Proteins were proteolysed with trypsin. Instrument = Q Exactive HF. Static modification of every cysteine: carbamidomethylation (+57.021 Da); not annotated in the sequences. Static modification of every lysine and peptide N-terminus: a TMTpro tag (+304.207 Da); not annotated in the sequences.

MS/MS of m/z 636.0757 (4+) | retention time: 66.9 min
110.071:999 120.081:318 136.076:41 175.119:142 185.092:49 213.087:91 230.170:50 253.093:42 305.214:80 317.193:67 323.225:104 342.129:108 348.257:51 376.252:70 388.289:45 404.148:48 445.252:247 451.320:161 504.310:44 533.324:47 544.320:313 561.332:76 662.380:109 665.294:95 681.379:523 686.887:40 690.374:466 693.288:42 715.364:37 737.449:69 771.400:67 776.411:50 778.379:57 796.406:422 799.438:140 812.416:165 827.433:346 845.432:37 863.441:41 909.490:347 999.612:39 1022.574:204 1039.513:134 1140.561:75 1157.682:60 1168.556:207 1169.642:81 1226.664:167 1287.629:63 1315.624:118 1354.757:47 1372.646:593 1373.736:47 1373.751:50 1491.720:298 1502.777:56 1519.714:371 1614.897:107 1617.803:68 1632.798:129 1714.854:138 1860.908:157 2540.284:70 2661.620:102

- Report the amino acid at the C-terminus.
  Arginine, written R.

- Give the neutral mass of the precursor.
  Taking the proton mass 1.00728 off the m/z and then multiplying by 4 gives 2540.274 Da.

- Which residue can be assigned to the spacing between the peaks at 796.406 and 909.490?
  The interval measures 113.084 and matches leucine or isoleucine (L/I), residue mass 113.084.

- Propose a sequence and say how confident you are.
  AQGEHPDEFGFLLDHVQAAR
Reliability: 99%

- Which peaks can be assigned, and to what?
  110.071	imm H
1372.646	b10
681.379	y6
690.374	b4
796.406	y7
1519.714	b11
909.490	y8
827.433	b5
120.081	imm F
544.320	y5
1491.720	a11
445.252	y4
1168.556	b8
1022.574	y9
1226.664	y11
1860.908	b14
175.119	y1
799.438	a5
1714.854	y15
1039.513	b7
1632.798	b12
1315.624	b9
662.380	a4
342.129	internal-PDE
213.087	internal-PD
1169.642	y10
305.214	cleaved tag
561.332	b3
1140.561	a8
376.252	b1
1617.803	y14
317.193	y3
1287.629	a9
1502.777	y13
348.257	a1
185.092	internal-PD-CO
1373.736	y12
504.310	b2
693.288	internal-PDEFGF
253.093	internal-DH